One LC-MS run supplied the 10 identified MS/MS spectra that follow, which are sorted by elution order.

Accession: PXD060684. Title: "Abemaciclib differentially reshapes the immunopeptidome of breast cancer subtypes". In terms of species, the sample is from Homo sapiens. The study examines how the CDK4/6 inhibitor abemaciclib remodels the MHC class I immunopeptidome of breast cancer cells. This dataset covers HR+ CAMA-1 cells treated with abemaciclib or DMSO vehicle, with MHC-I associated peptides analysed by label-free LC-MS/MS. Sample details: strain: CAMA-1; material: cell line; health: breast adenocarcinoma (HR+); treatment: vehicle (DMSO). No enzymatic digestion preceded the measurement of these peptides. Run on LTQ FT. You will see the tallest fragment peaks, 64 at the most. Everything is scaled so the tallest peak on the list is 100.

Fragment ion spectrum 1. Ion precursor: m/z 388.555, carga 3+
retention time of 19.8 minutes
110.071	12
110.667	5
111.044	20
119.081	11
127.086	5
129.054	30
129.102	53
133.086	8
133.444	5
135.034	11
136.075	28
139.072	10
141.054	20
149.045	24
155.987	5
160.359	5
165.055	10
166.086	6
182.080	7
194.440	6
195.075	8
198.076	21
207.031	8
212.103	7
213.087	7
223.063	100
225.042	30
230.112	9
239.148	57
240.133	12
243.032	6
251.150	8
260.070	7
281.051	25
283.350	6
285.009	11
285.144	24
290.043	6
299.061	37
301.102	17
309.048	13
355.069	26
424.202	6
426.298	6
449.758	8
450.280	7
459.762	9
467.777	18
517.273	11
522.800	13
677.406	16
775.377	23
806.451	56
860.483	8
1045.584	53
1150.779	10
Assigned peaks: [(166.086, "y1 +F"), (450.280, "y3 +RK"), (677.406, "y5 +NL"), (806.451, "y6 +E"), (467.777, "y7^2 +K"), (230.112, "b2 +TQ"), (1045.584, "y8-NH3"), (522.800, "y8-H2O^2"), (212.103, "b2-H2O"), (213.087, "b2-NH3")]
Best candidate: TQKENLRKF 99%
Theoretical neutral mass: 1162.6459 Da
Species: Homo sapiens
Neutral mass: 1162.643 Da

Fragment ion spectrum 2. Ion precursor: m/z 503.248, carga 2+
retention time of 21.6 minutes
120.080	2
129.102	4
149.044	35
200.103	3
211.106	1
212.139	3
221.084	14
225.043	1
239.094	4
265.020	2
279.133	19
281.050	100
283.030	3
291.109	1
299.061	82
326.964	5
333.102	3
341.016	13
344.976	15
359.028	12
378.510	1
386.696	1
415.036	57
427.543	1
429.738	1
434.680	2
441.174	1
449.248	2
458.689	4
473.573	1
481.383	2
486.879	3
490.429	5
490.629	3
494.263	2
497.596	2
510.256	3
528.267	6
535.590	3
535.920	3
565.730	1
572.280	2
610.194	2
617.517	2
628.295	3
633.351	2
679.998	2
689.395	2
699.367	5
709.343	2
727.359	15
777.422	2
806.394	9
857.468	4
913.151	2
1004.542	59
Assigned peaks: [(279.133, "y2 +PY"), (572.280, "y5 +HGV"), (709.343, "y6 +H"), (806.394, "y7 +P"), (200.103, "b2 +AQ"), (628.295, "b6"), (727.359, "b7 +V"), (699.367, "a7")]
Best candidate: AQPHHGVPY 90%
Theoretical neutral mass: 1004.4828 Da
Species: Homo sapiens
Neutral mass: 1004.481 Da

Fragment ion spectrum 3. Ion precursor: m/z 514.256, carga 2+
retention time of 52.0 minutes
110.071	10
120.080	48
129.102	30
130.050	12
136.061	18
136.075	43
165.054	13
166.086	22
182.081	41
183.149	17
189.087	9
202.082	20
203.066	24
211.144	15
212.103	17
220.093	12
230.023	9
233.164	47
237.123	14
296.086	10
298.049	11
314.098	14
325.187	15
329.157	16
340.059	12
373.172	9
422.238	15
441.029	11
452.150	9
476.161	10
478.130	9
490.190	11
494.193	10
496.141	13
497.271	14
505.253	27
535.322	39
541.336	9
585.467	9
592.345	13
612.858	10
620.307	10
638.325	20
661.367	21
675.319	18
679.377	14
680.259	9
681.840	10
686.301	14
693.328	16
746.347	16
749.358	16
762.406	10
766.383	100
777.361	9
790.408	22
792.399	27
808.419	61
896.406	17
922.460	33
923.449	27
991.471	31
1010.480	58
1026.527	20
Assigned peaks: [(220.093, "y2 +NS"), (211.144, "b2 +IP"), (325.187, "b3 +N"), (422.238, "b4 +P"), (535.322, "b5 +I"), (592.345, "b6 +G"), (679.377, "b7 +S"), (808.419, "b8 +E"), (922.460, "b9 +N"), (202.082, "y2-H2O"), (203.066, "y2-NH3"), (476.161, "y5-NH3"), (686.301, "y7-NH3"), (896.406, "y9-H2O"), (661.367, "b7-H2O"), (790.408, "b8-H2O"), (183.149, "a2"), (505.253, "p-H2O^2")]
Best candidate: IPNPIGSENS 98%
Theoretical neutral mass: 1026.4982 Da
Species: Bos taurus
Neutral mass: 1026.497 Da

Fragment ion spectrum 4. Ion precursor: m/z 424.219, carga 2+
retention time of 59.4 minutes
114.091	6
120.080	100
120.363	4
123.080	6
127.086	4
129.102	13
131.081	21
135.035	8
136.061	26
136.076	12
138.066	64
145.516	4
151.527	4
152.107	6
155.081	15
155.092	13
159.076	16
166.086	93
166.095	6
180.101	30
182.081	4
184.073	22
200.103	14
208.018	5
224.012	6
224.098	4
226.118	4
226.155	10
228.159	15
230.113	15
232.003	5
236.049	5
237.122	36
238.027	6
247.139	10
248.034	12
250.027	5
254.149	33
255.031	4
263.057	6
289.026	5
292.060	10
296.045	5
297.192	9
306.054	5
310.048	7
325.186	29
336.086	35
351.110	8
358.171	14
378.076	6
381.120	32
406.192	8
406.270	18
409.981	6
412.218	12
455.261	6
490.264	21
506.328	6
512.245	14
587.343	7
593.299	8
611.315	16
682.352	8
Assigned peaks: [(166.086, "y1 +F"), (237.122, "y2 +A"), (490.264, "y5 +PGV"), (159.076, "b2 +SA"), (230.113, "b3 +A"), (358.171, "b4 +Q"), (512.245, "b6 +PG"), (611.315, "b7 +V"), (682.352, "b8 +A"), (593.299, "b7-H2O"), (131.081, "a2"), (254.149, "internal-PGV"), (325.186, "internal-PGVA"), (120.080, "imm(F)")]
Best candidate: SAAQPGVAF 99%
Theoretical neutral mass: 846.4236 Da
Species: Homo sapiens
Neutral mass: 846.423 Da

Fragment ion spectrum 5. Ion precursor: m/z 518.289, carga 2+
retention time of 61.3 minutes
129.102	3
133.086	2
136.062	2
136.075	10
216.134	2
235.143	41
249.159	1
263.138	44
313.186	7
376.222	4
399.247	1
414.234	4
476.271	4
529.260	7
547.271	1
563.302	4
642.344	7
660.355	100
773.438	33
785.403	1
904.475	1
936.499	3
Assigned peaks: [(476.271, "y4"), (563.302, "y5 +S"), (660.355, "y6 +P"), (773.438, "y7 +I"), (936.499, "y8 +Y"), (263.138, "b2 +VY"), (376.222, "b3 +I"), (904.475, "b8"), (642.344, "y6-H2O"), (235.143, "a2"), (216.134, "internal-SK"), (313.186, "internal-PSK"), (414.234, "internal-PSKT"), (529.260, "internal-PSKTD"), (136.075, "imm(Y)")]
Best candidate: VYIPSKTDL 99%
Theoretical neutral mass: 1034.5648 Da
Species: Homo sapiens
Neutral mass: 1034.563 Da

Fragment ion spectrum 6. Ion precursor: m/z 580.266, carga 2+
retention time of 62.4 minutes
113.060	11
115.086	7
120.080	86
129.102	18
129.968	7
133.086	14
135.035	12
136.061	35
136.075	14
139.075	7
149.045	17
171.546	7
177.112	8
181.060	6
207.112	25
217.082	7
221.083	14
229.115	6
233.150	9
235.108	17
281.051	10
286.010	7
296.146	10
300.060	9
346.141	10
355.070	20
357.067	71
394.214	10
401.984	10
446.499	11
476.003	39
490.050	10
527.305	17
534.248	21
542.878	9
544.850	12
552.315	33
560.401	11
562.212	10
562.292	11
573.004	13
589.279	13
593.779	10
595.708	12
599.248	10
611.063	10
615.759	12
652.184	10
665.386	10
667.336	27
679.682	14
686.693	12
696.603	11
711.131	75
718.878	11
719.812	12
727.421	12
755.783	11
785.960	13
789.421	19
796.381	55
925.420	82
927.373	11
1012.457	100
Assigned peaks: [(233.150, "y2 +TL"), (552.315, "y4 +YR"), (667.336, "y5 +D"), (796.381, "y6 +E"), (925.420, "y7 +E"), (1012.457, "y8 +S"), (235.108, "b2 +FS"), (927.373, "b7"), (346.141, "b3-H2O"), (207.112, "a2"), (120.080, "imm(F)"), (136.075, "imm(Y)")]
Best candidate: FSEEDYRTL 99%
Theoretical neutral mass: 1158.5193 Da
Species: Homo sapiens
Neutral mass: 1158.517 Da

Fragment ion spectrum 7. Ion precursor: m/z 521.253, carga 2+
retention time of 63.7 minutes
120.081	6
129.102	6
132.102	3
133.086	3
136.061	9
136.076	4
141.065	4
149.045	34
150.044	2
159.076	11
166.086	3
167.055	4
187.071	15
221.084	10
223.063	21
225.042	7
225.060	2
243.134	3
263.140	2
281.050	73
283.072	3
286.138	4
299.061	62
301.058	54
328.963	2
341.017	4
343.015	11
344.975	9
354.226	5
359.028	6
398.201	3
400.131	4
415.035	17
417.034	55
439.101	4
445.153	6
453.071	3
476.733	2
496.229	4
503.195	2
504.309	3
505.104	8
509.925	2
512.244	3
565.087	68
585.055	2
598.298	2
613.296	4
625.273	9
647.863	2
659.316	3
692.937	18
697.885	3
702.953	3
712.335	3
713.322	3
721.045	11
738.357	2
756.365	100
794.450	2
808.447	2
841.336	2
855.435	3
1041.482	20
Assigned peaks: [(132.102, "y1 +I"), (398.201, "y3 +HE"), (512.244, "y4 +N"), (659.316, "y5 +F"), (756.365, "y6 +P"), (855.435, "y7 +V"), (187.071, "b2 +GE"), (286.138, "b3 +V"), (243.134, "y2-H2O"), (738.357, "y6-H2O"), (159.076, "a2"), (496.229, "internal-PFNH"), (625.273, "internal-PFNHE"), (120.081, "imm(F)")]
Best candidate: GEVPFNHEI 99%
Theoretical neutral mass: 1040.4927 Da
Species: Homo sapiens
Neutral mass: 1040.491 Da

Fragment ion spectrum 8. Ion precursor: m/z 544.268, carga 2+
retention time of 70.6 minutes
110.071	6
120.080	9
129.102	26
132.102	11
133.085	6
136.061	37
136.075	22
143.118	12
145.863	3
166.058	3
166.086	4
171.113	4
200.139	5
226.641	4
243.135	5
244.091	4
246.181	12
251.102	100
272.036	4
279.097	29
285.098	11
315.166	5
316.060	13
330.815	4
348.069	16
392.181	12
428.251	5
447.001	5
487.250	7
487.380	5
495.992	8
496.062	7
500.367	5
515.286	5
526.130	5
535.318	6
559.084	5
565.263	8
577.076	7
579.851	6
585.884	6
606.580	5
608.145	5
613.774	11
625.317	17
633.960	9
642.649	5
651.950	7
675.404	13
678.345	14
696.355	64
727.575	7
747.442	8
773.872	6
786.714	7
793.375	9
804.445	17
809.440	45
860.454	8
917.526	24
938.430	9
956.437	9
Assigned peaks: [(132.102, "y1 +I"), (625.317, "y5"), (696.355, "y6 +A"), (809.440, "y7 +L"), (279.097, "b2 +DY"), (392.181, "b3 +L"), (793.375, "b7"), (956.437, "b8 +Y"), (678.345, "y6-H2O"), (938.430, "b8-H2O"), (251.102, "a2"), (315.166, "internal-ADK"), (428.251, "internal-LADK"), (136.075, "imm(Y)")]
Best candidate: DYLADKSYI 99%
Theoretical neutral mass: 1086.5233 Da
Species: Homo sapiens
Neutral mass: 1086.521 Da

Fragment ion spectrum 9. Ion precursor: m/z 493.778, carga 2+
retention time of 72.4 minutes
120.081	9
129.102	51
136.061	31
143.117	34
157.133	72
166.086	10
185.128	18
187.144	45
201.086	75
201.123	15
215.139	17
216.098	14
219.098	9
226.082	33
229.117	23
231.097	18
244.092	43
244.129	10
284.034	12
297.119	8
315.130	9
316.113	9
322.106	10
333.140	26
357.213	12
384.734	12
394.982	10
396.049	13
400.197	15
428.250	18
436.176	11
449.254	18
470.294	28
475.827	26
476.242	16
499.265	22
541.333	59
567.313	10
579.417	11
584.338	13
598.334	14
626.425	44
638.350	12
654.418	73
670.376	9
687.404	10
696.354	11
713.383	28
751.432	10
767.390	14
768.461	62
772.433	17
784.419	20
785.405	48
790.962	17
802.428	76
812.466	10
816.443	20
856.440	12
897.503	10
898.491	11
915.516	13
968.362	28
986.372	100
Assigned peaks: [(219.098, "y2 +EA"), (333.140, "y3 +N"), (802.428, "y7"), (915.516, "y8 +L"), (185.128, "b2 +AL"), (428.250, "b4 +KD"), (541.333, "b5 +L"), (654.418, "b6 +I"), (768.461, "b7 +N"), (384.734, "b7^2"), (897.503, "b8 +E"), (449.254, "b8^2"), (201.086, "y2-H2O"), (315.130, "y3-H2O"), (316.113, "y3-NH3"), (784.419, "y7-H2O"), (785.405, "y7-NH3"), (898.491, "y8-NH3"), (751.432, "b7-NH3"), (157.133, "a2"), (626.425, "a6"), (201.123, "internal-DL-CO"), (216.098, "internal-NE-CO"), (226.082, "internal-NE-H2O"), (229.117, "internal-DL"), (244.092, "internal-NE"), (244.129, "internal-KD"), (357.213, "internal-LKD"), (470.294, "internal-LKDL")]
Best candidate: ALKDLINEA 98%
Theoretical neutral mass: 985.5444 Da
Species: Homo sapiens
Neutral mass: 985.541 Da

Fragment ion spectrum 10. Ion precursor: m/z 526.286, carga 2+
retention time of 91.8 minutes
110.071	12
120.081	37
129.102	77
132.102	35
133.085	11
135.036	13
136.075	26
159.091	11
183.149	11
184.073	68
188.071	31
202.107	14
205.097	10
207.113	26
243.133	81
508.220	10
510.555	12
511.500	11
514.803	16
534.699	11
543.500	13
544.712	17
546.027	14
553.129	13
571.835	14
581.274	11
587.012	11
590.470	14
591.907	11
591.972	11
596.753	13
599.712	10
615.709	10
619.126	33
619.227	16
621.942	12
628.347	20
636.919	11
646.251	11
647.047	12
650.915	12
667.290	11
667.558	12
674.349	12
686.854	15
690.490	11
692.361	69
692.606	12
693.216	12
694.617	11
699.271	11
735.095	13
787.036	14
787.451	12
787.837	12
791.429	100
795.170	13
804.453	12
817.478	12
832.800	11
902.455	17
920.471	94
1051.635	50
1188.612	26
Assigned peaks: [(132.102, "y1 +L"), (692.361, "b6"), (791.429, "b7 +V"), (920.471, "b8 +E"), (243.133, "y2-H2O"), (674.349, "b6-H2O"), (902.455, "b8-H2O"), (120.081, "imm(F)")]
Best candidate: KSLESFVEL 90%
Theoretical neutral mass: 1050.5597 Da
Species: Homo sapiens
Neutral mass: 1050.557 Da